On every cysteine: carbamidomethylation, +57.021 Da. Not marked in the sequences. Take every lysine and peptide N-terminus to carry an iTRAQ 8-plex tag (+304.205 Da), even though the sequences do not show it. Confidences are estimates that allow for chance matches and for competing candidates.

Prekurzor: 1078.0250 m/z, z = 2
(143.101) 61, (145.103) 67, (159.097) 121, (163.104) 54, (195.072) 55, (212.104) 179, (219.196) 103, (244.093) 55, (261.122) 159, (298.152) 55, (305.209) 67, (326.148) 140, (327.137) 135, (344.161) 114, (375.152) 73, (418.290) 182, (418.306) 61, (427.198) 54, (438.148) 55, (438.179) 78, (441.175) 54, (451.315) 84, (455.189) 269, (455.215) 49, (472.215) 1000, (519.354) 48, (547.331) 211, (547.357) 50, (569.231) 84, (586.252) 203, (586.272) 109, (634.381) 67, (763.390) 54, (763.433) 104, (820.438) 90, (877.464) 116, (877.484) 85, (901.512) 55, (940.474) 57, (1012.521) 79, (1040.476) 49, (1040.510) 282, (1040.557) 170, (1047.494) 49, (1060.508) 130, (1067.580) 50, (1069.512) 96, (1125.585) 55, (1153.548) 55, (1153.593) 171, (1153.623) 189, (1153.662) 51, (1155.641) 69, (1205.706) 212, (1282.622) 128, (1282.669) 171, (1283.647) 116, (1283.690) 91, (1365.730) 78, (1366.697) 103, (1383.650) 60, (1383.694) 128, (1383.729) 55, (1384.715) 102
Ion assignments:
ion	m/z
y2 +NQ	261.12
y4 +PN	472.22
y5 +N	586.25
b1 +I	418.29
b2 +E	547.33
b3 +S	634.38
b5 +EG	820.44
b6 +G	877.46
b7 +Y	1040.51
b8 +I	1153.59
b9 +E	1282.67
b10 +T	1383.69
y2-NH3	244.09
y4-NH3	455.19
y5-NH3	569.23
a2	519.35
a7	1012.52
prec-NH3++	1069.51
int. NP	212.10
int. NPN	326.15
Peptide candidates:
1) IESEGGYIETWNPNNQ (weak, 50%)
2) LESEGGYIETWNPNNQ (weak, 50%)
I/L variants: identical fragment masses.

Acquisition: The sample is from Arachis hypogaea. Experimental condition: run type: fraction series; material: shell; extract: high-pH reversed-phase peptide fraction; itraq channels: mixed treatment conditions. Cleaved with trypsin. Instrument of acquisition: TripleTOF 5600.